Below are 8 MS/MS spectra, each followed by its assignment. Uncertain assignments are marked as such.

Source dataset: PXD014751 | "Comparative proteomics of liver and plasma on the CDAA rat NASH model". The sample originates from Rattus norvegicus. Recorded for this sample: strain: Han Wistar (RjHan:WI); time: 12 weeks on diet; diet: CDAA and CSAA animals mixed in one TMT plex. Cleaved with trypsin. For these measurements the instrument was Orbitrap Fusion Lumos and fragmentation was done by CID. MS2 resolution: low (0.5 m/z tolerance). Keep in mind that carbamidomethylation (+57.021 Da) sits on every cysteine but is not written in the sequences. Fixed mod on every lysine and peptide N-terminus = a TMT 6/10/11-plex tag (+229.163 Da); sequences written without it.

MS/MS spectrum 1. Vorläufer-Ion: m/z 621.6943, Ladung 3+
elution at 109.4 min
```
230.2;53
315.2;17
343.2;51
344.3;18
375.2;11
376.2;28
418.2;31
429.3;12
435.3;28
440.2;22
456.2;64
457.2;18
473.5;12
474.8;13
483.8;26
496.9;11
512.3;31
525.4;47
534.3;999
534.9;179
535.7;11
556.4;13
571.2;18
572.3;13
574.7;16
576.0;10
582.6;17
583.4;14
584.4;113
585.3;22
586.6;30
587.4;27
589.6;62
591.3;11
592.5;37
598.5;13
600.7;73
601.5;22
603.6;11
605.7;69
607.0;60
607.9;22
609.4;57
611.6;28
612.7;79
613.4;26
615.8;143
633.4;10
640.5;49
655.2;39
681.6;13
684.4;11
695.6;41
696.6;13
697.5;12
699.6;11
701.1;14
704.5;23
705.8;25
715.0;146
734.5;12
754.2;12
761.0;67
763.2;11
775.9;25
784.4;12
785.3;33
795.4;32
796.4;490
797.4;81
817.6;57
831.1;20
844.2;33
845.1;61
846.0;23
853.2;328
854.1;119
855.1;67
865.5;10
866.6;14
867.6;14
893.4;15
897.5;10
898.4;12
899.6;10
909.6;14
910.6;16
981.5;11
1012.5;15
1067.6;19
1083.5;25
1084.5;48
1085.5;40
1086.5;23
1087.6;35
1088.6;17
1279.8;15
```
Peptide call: LIQPDTSSKPYR (99%)
Annotated peaks:
| m/z | ion |
|---|---|
| 343.2 | b1 |
| 418.2 | y3-NH3 |
| 435.3 | y3 |
| 456.2 | b2 |
| 457.2 | b2 13C |
| 534.3 | y7++ |
| 584.4 | b3 |
| 585.3 | b3 13C |
| 615.8 | prec-H2O+++ |
| 640.5 | y9++ |
| 704.5 | y10++ |
| 715.0 | b9++ |
| 761.0 | y11++ |
| 796.4 | b5 |
| 797.4 | b5 13C |
| 845.1 | b11++ |

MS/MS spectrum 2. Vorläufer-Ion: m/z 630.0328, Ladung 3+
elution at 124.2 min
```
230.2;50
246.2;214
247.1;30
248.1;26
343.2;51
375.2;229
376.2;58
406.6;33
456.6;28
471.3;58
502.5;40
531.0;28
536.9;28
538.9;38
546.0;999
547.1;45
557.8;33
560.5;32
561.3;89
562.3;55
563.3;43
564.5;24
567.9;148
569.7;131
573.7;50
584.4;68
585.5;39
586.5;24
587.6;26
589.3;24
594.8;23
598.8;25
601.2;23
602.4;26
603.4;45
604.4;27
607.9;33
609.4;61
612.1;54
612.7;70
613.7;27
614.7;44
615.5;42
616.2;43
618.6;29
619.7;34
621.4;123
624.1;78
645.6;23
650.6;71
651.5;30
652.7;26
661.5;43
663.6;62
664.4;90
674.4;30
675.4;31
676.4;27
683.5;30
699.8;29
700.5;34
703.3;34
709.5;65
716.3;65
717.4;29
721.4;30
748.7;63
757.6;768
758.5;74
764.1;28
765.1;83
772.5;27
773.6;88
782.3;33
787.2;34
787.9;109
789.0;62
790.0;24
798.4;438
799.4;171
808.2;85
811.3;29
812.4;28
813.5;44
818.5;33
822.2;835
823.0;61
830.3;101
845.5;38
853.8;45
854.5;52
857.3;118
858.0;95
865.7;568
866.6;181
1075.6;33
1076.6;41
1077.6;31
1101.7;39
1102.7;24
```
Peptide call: LQLVDSGKVDEAR (99%)
Annotated peaks:
| m/z | ion |
|---|---|
| 246.2 | y2 |
| 343.2 | b1 |
| 375.2 | y3 |
| 376.2 | y3 13C |
| 471.3 | b2 |
| 546.0 | y8++ |
| 584.4 | b3 |
| 589.3 | y5 |
| 683.5 | b4 |
| 757.6 | b10++ |
| 773.6 | y12++ |
| 798.4 | b5 |
| 799.4 | b5 13C |
| 822.2 | b11++ |
| 857.3 | b12++ |

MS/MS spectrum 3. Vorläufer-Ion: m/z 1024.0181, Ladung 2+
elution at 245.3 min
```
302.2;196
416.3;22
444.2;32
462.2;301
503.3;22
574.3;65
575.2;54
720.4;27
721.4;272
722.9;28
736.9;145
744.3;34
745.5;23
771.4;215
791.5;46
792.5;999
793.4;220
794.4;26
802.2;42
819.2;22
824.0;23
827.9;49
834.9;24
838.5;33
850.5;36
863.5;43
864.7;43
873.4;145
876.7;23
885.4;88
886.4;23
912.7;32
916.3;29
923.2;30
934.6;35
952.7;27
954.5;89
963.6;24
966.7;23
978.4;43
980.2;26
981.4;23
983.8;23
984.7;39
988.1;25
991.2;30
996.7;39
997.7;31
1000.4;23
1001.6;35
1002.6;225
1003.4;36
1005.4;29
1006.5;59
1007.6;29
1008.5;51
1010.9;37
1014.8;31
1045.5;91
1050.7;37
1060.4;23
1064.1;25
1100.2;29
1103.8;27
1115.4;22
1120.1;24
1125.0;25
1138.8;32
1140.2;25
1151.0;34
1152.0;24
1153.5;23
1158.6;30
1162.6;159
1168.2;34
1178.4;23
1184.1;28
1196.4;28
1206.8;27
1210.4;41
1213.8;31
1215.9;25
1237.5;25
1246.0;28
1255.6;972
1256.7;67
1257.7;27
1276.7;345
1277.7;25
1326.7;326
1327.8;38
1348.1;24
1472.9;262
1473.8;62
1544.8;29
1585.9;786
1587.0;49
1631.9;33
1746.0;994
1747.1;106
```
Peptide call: SVSAFAPICNPVLCPW (99%)
Annotated peaks:
| m/z | ion |
|---|---|
| 302.2 | y2 |
| 416.3 | b2 |
| 444.2 | y3-H2O |
| 462.2 | y3 |
| 503.3 | b3 |
| 574.3 | b4 |
| 721.4 | b5 |
| 771.4 | y6 |
| 792.5 | b6 |
| 793.4 | b6 13C |
| 885.4 | y7 |
| 886.4 | y7 13C |
| 984.7 | b8-H2O |
| 1002.6 | b8 |
| 1003.4 | b8 13C |
| 1045.5 | y8 |
| 1158.6 | y9 |
| 1162.6 | b9 |
| 1255.6 | y10 |
| 1256.7 | y10 13C |
| 1276.7 | b10 |
| 1277.7 | b10 13C |
| 1326.7 | y11 |
| 1327.8 | y11 13C |
| 1472.9 | b12 |
| 1544.8 | y13 |
| 1585.9 | b13 |
| 1587.0 | b13 13C |
| 1631.9 | y14 |
| 1746.0 | b14 |
| 1747.1 | b14 13C |

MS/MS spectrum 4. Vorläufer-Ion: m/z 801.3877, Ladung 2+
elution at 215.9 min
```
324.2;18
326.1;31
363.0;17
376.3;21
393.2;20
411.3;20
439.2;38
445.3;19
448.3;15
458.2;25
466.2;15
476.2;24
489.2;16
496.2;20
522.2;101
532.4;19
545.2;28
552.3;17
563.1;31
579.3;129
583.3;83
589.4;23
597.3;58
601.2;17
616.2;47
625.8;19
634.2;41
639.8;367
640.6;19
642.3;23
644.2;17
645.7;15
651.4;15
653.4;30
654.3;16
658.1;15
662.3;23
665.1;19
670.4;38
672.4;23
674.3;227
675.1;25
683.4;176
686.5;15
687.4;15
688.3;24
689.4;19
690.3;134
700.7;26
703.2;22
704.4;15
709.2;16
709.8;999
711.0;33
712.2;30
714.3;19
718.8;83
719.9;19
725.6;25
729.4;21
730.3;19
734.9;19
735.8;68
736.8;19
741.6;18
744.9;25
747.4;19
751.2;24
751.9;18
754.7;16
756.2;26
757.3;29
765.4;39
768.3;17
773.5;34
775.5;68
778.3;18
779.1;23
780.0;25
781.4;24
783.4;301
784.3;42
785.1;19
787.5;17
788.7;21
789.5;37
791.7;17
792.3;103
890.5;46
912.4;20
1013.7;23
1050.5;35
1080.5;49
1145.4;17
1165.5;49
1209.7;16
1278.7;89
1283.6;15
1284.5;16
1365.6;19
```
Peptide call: YEPAISCDLSAF (90%)
Annotated peaks:
| m/z | ion |
|---|---|
| 522.2 | b2 |
| 662.3 | a4 |
| 672.4 | b4-H2O |
| 690.3 | b4 |
| 775.5 | a5 |
| 781.4 | y7-H2O |
| 792.3 | prec-H2O++ |
| 890.5 | b6 |
| 912.4 | y8 |
| 1050.5 | b7 |
| 1080.5 | y10 |
| 1165.5 | b8 |
| 1278.7 | b9 |

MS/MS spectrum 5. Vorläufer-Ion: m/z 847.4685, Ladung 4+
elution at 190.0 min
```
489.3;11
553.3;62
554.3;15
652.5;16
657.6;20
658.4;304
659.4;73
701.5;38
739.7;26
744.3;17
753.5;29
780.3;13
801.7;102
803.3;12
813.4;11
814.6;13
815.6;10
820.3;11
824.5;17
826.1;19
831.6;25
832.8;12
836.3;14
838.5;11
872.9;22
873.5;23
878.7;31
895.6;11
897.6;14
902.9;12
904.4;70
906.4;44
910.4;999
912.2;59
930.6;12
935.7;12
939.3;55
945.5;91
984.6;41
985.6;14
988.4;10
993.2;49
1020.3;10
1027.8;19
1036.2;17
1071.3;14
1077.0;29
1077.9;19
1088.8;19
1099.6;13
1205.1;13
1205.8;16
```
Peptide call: VTLDYRPVIDKTLNEADCATVPPAIR picked at isotope +1 (99%)
Annotated peaks:
| m/z | ion |
|---|---|
| 553.3 | y5 |
| 554.3 | y5 13C |
| 658.4 | b4 |
| 659.4 | b4 13C |
| 701.5 | b10++ |
| 753.5 | y7 |
| 801.7 | b17+++ |
| 910.4 | y22+++ |
| 945.5 | b21+++ |
| 984.6 | y9 |
| 985.6 | y9 13C |
| 993.2 | y16++ |

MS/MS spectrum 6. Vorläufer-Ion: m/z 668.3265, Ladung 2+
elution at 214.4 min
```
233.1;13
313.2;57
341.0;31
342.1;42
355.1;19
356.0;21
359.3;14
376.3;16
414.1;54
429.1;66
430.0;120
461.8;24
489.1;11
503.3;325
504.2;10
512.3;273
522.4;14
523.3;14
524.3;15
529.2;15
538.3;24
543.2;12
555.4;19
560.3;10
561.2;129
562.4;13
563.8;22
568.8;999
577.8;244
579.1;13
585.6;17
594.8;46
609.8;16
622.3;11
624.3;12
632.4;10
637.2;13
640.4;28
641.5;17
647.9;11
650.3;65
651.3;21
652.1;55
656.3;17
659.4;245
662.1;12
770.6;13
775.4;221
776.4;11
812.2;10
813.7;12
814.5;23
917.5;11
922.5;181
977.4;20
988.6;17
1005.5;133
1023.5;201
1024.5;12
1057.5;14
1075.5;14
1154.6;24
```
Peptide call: EYGPVFTMY (99%)
Annotated peaks:
| m/z | ion |
|---|---|
| 313.2 | y2 |
| 414.1 | y3 |
| 561.2 | y4 or b3-H2O |
| 659.4 | prec-H2O++ |
| 775.4 | b5 |
| 776.4 | b5 13C |
| 814.5 | y7 |
| 922.5 | b6 |
| 977.4 | y8 |
| 1005.5 | b7-H2O |
| 1023.5 | b7 |
| 1024.5 | b7 13C |
| 1154.6 | b8 |

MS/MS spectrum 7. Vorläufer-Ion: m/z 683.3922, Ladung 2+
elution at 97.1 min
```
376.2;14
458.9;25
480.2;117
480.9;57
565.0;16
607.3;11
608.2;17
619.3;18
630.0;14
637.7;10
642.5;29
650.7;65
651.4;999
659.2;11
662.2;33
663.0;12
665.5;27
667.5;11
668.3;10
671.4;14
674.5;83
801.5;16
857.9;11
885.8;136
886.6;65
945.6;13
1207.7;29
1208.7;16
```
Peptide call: AQTEALM(+15.99)K (40%)
Annotated peaks:
| m/z | ion |
|---|---|
| 642.5 | b4-NH3 |
| 674.5 | prec-H2O++ |

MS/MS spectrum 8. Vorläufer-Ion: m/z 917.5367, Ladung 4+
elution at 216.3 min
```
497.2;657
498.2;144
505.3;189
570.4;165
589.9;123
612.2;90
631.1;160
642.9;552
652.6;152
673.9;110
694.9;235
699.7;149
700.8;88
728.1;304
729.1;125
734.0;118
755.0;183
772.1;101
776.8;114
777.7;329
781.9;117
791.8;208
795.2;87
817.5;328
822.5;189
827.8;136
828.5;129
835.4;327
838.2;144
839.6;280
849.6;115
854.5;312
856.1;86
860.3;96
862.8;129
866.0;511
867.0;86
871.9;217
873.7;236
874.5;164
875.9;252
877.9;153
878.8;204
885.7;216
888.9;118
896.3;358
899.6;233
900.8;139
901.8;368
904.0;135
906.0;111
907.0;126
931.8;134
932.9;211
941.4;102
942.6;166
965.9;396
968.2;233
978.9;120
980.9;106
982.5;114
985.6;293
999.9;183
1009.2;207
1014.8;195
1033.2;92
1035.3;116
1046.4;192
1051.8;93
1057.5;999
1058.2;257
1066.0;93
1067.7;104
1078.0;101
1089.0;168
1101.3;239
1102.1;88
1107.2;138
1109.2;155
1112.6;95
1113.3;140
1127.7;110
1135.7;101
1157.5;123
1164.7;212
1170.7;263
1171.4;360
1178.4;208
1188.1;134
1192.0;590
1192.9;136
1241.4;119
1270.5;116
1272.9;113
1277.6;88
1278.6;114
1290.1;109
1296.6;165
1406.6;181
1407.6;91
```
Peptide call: IEVIKAGDLGVDLTSKVSVISVEEPPQR picked at isotope +1 (99%)
Annotated peaks:
| m/z | ion |
|---|---|
| 497.2 | y4 |
| 498.2 | y4 13C |
| 642.9 | b8++ |
| 728.1 | b10++ |
| 777.7 | b11++ |
| 835.4 | b12++ |
| 854.5 | y7 |
| 941.4 | y8 |
| 985.6 | b15++ |
| 999.9 | y16++ |
| 1057.5 | y17++ or b24+++ |
| 1112.6 | b6 |
| 1192.0 | y20++ |
| 1277.6 | y22++ |